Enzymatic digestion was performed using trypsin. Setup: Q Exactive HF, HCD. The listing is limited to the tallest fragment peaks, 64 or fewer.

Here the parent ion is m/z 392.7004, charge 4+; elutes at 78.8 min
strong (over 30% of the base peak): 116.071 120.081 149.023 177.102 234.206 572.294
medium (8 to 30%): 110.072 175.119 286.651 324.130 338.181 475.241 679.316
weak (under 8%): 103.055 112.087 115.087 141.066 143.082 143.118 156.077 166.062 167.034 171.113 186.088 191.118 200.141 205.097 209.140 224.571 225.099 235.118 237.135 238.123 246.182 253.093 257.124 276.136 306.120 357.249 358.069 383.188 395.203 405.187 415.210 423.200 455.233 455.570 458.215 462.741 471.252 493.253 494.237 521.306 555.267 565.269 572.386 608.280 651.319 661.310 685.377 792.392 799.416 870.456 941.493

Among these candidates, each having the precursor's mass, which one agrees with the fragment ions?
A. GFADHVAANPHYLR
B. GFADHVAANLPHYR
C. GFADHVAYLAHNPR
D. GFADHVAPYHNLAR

Option: B; peptide: GFADHVAANLPHYR.

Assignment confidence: high
Marked peaks:
120.081: immonium F
177.102: a2
572.294: y4
286.651: y4++
110.072: immonium H
324.130: int ADH
475.241: y3
175.119: y1
338.181: y2
235.118: int PH
423.200: int ADHV
257.124: int AAN
238.123: y3++
205.097: b2
186.088: int AN
253.093: int DH
237.135: int HV
209.140: int HV-CO
685.377: y5
471.252: y8++
115.087: int AA-CO
941.493: y8
799.416: y6
458.215: y3-NH3
143.118: int VA-CO
462.741: y8-NH3++
870.456: y7
555.267: y4-NH3
455.570: y12+++ 13C
171.113: int VA
455.233: y12+++
225.099: int DH-CO
143.082: int AA
112.087: immonium R-NH3
276.136: b3